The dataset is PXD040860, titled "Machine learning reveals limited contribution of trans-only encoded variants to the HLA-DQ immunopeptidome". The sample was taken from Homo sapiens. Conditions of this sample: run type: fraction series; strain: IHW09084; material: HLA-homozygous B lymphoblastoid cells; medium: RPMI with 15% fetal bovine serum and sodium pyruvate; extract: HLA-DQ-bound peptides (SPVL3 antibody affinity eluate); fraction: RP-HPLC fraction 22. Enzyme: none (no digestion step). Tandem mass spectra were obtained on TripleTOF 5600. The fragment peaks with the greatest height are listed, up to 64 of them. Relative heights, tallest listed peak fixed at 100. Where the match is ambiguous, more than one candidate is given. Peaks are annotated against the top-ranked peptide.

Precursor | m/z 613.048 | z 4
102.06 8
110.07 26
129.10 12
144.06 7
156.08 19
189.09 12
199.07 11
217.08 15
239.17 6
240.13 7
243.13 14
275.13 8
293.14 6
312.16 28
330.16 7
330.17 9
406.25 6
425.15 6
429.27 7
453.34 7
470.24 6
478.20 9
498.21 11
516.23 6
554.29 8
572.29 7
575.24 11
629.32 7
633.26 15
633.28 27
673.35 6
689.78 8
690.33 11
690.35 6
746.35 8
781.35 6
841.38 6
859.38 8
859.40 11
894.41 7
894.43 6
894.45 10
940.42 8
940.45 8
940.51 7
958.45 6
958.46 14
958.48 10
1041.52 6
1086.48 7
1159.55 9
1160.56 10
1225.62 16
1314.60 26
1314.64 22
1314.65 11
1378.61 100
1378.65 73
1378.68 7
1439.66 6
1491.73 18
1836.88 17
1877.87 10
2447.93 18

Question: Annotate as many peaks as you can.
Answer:
156.08: y1 +H
293.14: y2 +H
633.28: y5 +PDQ
1378.61: y11
1491.73: y12 +I
746.35: y12++
1877.87: y16
217.08: b2 +DT
330.17: b3 +I
572.29: b5 +LE
673.35: b6 +T
859.40: b8 +GE
958.48: b9 +V
275.13: y2-H2O
199.07: b2-H2O
312.16: b3-H2O
554.29: b5-H2O
841.38: b8-H2O
940.45: b9-H2O
189.09: a2
243.13: int(LE)
478.20: int(PDQH)
110.07: imm(H)

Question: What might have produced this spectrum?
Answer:
#1 DTILETGEVIPPM(+15.99)KEFPDQHH (99%)

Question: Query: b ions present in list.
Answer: b2, b3, b5, b6, b8 and b9.